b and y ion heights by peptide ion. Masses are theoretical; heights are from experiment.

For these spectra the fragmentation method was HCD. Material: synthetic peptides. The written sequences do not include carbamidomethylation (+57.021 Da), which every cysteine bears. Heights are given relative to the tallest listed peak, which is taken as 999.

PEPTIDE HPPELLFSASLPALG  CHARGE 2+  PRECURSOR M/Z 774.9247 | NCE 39
189.123 518 y2
235.119 600 b2
260.160 126 y3
357.213 999 y4
417.729 53 b7²⁺
461.245 157 b8²⁺
470.297 68 y5
574.298 272 b5
687.382 745 b6
834.451 533 b7
921.483 208 b8
992.520 203 b9
1079.552 469 b10
1192.636 364 b11

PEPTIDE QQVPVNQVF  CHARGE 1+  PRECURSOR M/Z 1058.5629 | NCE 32
166.086 172 y1
257.124 918 b2
356.193 759 b3
393.213 95 y3
453.246 92 b4
507.256 130 y4
552.314 77 b5
666.357 149 b6
703.377 999 y6
794.416 125 b7
802.446 182 y7

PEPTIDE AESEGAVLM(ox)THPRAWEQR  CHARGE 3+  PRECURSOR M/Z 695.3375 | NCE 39
175.119 999 y1
201.087 891 b2
288.119 119 b3
303.178 630 y2
471.749 198 y7²⁺
540.278 343 y8²⁺
590.802 210 y9²⁺
618.299 127 y4
664.320 194 y10²⁺
720.862 184 y11²⁺
770.396 172 y12²⁺
834.425 207 y14²⁺
942.463 137 y16²⁺
942.490 137 y7

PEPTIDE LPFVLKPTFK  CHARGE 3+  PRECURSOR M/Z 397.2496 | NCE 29
147.113 110 y1
211.144 78 b2
246.644 122 y4²⁺
358.213 47 b3
416.768 116 y7²⁺
457.281 103 b4
490.302 480 y8²⁺
492.282 401 y4
538.829 999 y9²⁺
620.377 120 y5
733.461 260 y6
832.529 220 y7